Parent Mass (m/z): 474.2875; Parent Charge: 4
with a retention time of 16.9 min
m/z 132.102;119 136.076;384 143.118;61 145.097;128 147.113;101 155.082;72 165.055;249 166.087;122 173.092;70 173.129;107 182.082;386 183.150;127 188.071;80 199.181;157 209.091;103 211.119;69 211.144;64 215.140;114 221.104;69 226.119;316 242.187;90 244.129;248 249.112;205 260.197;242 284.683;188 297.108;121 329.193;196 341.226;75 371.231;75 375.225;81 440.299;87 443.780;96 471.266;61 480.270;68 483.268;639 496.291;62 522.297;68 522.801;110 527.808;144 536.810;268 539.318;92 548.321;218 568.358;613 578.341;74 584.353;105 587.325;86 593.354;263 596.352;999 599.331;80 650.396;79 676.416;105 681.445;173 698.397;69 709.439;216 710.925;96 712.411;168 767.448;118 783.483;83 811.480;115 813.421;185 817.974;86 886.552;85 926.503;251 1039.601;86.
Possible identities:
#1 TARPGIIIGRKGAEVDKL (confidence 99%)
Modified residues: none
Mass error: +2.6 ppm
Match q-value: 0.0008
Measured neutral mass: 1893.121 Da
Residues the ladder does not order: T1-A2, P4-G5, G9-E14
Annotation: 132.102 y(1); 260.197 y(2); 375.225 y(3); 536.810 y(10)^2+; 593.354 y(11)^2+; 783.483 y(15)^2+; 173.092 b(2); 329.193 b(3); 483.268 b(5); 596.352 b(6); 709.439 b(7); 710.925 b(14)^2+; 817.974 b(16)^2+; 242.187 y(2)-H2O; 527.808 y(10)-H2O^2+; 584.353 y(11)-H2O^2+; 155.082 b(2)-H2O; 578.341 b(6)-H2O; 145.097 a(2); 568.358 a(6); 681.445 a(7); 440.299 int IIGR

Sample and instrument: Organism: Nitrospira moscoviensis. The sample was digested using chymotrypsin. Analysis was carried out on Q Exactive.